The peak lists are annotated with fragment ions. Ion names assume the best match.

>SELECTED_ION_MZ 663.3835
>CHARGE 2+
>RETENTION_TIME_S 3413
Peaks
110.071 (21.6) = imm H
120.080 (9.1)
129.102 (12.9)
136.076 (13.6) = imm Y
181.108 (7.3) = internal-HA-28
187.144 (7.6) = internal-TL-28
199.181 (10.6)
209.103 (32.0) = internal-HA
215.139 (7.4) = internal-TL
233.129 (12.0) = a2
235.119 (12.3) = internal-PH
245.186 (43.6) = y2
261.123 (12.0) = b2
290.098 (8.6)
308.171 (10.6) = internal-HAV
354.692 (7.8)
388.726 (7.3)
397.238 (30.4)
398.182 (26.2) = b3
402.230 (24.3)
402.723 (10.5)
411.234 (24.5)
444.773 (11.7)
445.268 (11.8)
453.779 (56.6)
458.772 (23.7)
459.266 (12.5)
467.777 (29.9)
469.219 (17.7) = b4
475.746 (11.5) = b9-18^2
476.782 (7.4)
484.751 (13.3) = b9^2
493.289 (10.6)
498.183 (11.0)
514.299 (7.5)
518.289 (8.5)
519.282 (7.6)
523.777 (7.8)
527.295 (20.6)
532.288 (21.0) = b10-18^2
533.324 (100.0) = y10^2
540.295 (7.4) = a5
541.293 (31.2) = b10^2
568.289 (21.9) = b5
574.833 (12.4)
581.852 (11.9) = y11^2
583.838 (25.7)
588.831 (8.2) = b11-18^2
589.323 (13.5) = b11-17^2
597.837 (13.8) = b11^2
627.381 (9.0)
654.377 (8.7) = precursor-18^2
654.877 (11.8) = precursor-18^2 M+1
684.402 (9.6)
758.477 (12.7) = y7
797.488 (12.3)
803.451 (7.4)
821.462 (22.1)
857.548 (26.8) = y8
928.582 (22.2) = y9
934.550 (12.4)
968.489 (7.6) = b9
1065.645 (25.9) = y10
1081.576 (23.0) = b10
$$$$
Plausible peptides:
#1 YPHAVGKNTLLI, probability 99%
Mods: none
Formula: C62H100N16O16
Share of listed intensity explained: 56%
Cleavages seen: 8 of 11
From protein: Dolichyl-diphosphooligosaccharide--protein glycosyltransferase 48 kDa subunit (DDOST, P39656)
Protein's organism: Homo sapiens

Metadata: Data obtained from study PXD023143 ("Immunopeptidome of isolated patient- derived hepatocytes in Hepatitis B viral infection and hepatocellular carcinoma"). The sample was obtained from Homo sapiens. The sample: extract: HLA-I bound peptides (immunoprecipitation). Data were acquired on peptides that had not been treated with a protease. Measured on Orbitrap Fusion Lumos (HCD).